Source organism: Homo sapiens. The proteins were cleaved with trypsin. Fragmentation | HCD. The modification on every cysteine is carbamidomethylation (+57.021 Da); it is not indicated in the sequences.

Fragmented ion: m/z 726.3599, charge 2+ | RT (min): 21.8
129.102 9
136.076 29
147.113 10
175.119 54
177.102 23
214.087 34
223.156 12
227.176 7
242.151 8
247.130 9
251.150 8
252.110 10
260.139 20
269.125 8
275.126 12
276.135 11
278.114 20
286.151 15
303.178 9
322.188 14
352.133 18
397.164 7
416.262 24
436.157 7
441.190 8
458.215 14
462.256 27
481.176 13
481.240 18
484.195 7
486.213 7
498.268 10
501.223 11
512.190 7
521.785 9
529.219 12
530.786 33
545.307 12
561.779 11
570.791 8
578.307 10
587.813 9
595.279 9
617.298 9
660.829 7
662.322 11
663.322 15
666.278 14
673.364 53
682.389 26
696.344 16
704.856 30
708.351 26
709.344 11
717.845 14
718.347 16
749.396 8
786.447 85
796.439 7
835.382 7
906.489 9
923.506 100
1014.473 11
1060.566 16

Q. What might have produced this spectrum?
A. [Carbamyl]-AYNHHIQELQR
ID confidence: very strong, 99%

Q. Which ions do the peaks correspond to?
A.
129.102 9 ?
136.076 29 Y immonium
147.113 10 ?
175.119 54 y1
177.102 23 ?
214.087 34 ?
223.156 12 internal-HI-28
227.176 7 ?
242.151 8 internal-IQ
247.130 9 internal-HH-28
251.150 8 internal-HI
252.110 10 internal-NH
260.139 20 ?
269.125 8 ?
275.126 12 internal-HH
276.135 11 ?
278.114 20 b2
286.151 15 y2-17
303.178 9 y2
322.188 14 ?
352.133 18 ?
397.164 7 ?
416.262 24 y3
436.157 7 ?
441.190 8 ?
458.215 14 ?
462.256 27 y7^2
481.176 13 ?
481.240 18 ?
484.195 7 ?
486.213 7 ?
498.268 10 ?
501.223 11 a4
512.190 7 b4-17
521.785 9 y8-18^2
529.219 12 b4
530.786 33 y8^2
545.307 12 y4
561.779 11 ?
570.791 8 ?
578.307 10 ?
587.813 9 y9^2
595.279 9 ?
617.298 9 ?
660.829 7 y10-17^2
662.322 11 ?
663.322 15 ?
666.278 14 b5
673.364 53 y5
682.389 26 ?
696.344 16 ?
704.856 30 ?
708.351 26 ?
709.344 11 ?
717.845 14 parent-17^2
718.347 16 parent-17^2 13C
749.396 8 ?
786.447 85 y6
796.439 7 ?
835.382 7 ?
906.489 9 y7-17
923.506 100 y7
1014.473 11 ?
1060.566 16 y8

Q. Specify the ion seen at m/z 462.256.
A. m/z 462.256 corresponds to y7^2, i.e. the last 7 residues (HIQELQR), charge 2+.

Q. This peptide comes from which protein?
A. Vacuolar protein sorting-associated protein 18 homolog (VPS18, Q9P253), residues 811 to 821.

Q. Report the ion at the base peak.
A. m/z 923.506: y7, the last 7 residues (HIQELQR), charge 1+.